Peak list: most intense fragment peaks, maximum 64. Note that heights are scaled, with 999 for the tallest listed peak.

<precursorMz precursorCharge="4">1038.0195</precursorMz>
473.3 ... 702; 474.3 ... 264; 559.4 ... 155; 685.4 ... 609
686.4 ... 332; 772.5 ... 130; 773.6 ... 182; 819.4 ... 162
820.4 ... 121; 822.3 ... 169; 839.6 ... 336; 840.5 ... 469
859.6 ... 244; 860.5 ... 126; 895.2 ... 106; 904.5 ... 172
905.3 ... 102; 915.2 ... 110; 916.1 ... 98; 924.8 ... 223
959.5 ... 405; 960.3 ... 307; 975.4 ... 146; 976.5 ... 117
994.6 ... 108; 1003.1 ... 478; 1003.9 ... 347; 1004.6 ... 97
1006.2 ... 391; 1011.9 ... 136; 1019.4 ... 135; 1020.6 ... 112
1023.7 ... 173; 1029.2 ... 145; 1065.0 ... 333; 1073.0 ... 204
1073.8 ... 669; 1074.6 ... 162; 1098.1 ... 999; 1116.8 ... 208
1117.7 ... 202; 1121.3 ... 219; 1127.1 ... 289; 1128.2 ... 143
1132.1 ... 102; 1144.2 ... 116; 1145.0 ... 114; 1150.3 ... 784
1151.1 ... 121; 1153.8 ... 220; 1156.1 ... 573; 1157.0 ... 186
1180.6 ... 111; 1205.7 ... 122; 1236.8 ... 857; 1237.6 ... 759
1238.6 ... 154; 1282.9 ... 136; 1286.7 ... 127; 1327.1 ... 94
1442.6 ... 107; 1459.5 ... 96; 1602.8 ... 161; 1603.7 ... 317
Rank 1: [+229.1629]-VETPGTEEEEEEEEASPLQEPPGQVAGIVSSPDPK[+229.1629]
Certainty: strong, 90%
Modified residues: a TMT 6/10/11-plex tag on the N-terminus and a TMT 6/10/11-plex tag on K35
Molecular formula: C172[13C]8H284N40[15N]2O69
Error: +6.6 ppm
Explained intensity: 30%
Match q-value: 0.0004
Protein: Solute carrier family 52, riboflavin transporter, member 2 (Slc52a2, Q9D8F3)
Neutral mass: 4148.049 Da
Residues whose order the peaks leave open: V1-T3, P4-E7, E12-A15, P17-E20, P21-V29, P32-D33, P34-K35
Interpreted peaks:
473.3 ... 702 (y2); 474.3 ... 264 (y2 iso1); 559.4 ... 155 (b3); 685.4 ... 609 (y4)
686.4 ... 332 (y4 iso1); 772.5 ... 130 (y5); 773.6 ... 182 (unknown); 819.4 ... 162 (unknown)
820.4 ... 121 (unknown); 822.3 ... 169 (unknown); 839.6 ... 336 (y15²⁺); 840.5 ... 469 (unknown)
859.6 ... 244 (y6); 860.5 ... 126 (y6 iso1); 895.2 ... 106 (unknown); 904.5 ... 172 (unknown)
905.3 ... 102 (unknown); 915.2 ... 110 (unknown); 916.1 ... 98 (unknown); 924.8 ... 223 (unknown)
959.5 ... 405 (unknown); 960.3 ... 307 (unknown); 975.4 ... 146 (unknown); 976.5 ... 117 (unknown)
994.6 ... 108 (unknown); 1003.1 ... 478 (b16²⁺); 1003.9 ... 347 (unknown); 1004.6 ... 97 (unknown)
1006.2 ... 391 (unknown); 1011.9 ... 136 (unknown); 1019.4 ... 135 (unknown); 1020.6 ... 112 (unknown)
1023.7 ... 173 (unknown); 1029.2 ... 145 (unknown); 1065.0 ... 333 (unknown); 1073.0 ... 204 (y19²⁺)
1073.8 ... 669 (unknown); 1074.6 ... 162 (unknown); 1098.1 ... 999 (unknown); 1116.8 ... 208 (y20²⁺)
1117.7 ... 202 (unknown); 1121.3 ... 219 (unknown); 1127.1 ... 289 (unknown); 1128.2 ... 143 (unknown)
1132.1 ... 102 (unknown); 1144.2 ... 116 (unknown); 1145.0 ... 114 (unknown); 1150.3 ... 784 (unknown)
1151.1 ... 121 (unknown); 1153.8 ... 220 (unknown); 1156.1 ... 573 (unknown); 1157.0 ... 186 (unknown)
1180.6 ... 111 (unknown); 1205.7 ... 122 (unknown); 1236.8 ... 857 (b20²⁺); 1237.6 ... 759 (unknown)
1238.6 ... 154 (unknown); 1282.9 ... 136 (unknown); 1286.7 ... 127 (unknown); 1327.1 ... 94 (unknown)
1442.6 ... 107 (unknown); 1459.5 ... 96 (b11); 1602.8 ... 161 (unknown); 1603.7 ... 317 (y28²⁺)

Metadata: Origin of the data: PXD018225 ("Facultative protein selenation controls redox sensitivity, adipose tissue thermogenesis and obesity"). Taxon: Mus musculus. Cleaved with trypsin. The mass spectrometer used was LTQ Orbitrap Velos, with CID as the fragmentation method. Fragment m/z values are accurate only to about 0.5.